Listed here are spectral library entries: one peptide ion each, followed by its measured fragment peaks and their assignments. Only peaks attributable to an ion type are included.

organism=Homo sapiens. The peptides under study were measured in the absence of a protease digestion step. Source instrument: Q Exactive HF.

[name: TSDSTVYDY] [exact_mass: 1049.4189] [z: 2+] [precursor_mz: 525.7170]
- 573.251[5] b6-H2O
- 474.183[11] b5-H2O
- 403.183[5] internal DSTV
- 391.146[3] b4
- 373.136[8] b4-H2O
- 304.113[12] b3
- 297.108[22] y2
- 286.103[15] b3-H2O
- 279.098[21] y2-H2O
- 203.066[6] internal SD
- 201.124[8] internal TV
- 189.087[8] b2
- 183.113[2] internal TV-H2O
- 182.081[62] y1
- 173.129[6] internal TV-CO
- 171.077[4] b2-H2O
- 161.092[4] a2
- 136.076[100] immonium Y
- 88.040[7] immonium D
- 74.061[8] a1
END
Estimated probability: 0.99